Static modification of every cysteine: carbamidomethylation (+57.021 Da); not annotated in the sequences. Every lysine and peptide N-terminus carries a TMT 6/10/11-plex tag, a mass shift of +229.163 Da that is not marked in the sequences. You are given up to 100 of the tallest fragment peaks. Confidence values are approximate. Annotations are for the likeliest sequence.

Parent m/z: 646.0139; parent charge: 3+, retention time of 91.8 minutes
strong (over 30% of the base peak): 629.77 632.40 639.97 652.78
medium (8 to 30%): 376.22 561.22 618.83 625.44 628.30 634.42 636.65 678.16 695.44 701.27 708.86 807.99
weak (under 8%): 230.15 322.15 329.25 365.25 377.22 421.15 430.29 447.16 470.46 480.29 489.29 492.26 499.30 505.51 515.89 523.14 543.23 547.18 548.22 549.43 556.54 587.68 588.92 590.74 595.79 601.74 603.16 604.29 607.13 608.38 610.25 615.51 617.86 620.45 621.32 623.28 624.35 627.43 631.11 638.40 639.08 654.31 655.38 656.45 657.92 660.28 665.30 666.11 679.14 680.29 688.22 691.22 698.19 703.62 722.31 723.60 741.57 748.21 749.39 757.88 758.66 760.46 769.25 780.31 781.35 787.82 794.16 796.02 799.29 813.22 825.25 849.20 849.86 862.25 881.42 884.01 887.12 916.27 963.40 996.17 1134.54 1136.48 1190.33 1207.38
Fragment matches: b4 at 632.40 | y12++ at 652.78 | b10++ at 629.77 | parent-H2O+++ at 639.97 | y6 at 678.16 | a5 at 701.27 | b14++ at 807.99 | b3 at 561.22 | y2 at 322.15 | y4 at 492.26 | y7 at 825.25 | y6 13C at 679.14 | y3 at 421.15
Best candidate: FLAAPPNGNFADAVFR
Probability: 99%
Elemental formula: C88[13C]4H135N22[15N]O23; Bonds covered: 7 of 15; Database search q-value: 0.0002; From protein: DnaJ heat shock protein family (Hsp40) member C13 (Dnajc13, D4AFX7); Measured neutral mass: 1935.020 Da

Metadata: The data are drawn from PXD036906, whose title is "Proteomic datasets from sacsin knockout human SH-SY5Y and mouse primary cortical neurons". Species of origin: Mus musculus. Protein digestion was performed with trypsin. Frag. method: CID. Fragment masses are of low resolution, good to about 0.5 m/z.